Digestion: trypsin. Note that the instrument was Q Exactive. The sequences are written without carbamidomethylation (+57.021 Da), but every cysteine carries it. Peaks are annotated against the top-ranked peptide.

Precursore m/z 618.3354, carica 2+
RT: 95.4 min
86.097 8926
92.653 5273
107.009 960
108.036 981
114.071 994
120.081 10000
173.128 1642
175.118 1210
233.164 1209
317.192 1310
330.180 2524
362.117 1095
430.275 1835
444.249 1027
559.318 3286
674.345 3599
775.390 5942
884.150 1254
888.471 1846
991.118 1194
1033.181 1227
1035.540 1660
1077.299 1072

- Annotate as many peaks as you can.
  {"120.081": "imm F", "86.097": "imm L/I", "775.390": "y7", "674.345": "y6", "559.318": "y5", "330.180": "b3-H2O", "888.471": "y8", "430.275": "y4", "1035.540": "y9", "173.128": "a2", "317.192": "y3", "175.118": "y1"}

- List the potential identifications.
  LSFLTDEIAAR
Chance of being right: 0.99

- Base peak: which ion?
  mz=120.081; ion=imm F; description=the immonium ion of phenylalanine

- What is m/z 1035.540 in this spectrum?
  The peak at m/z 1035.540 comes from y9, that is, the last 9 residues (FLTDEIAAR), charge 1+.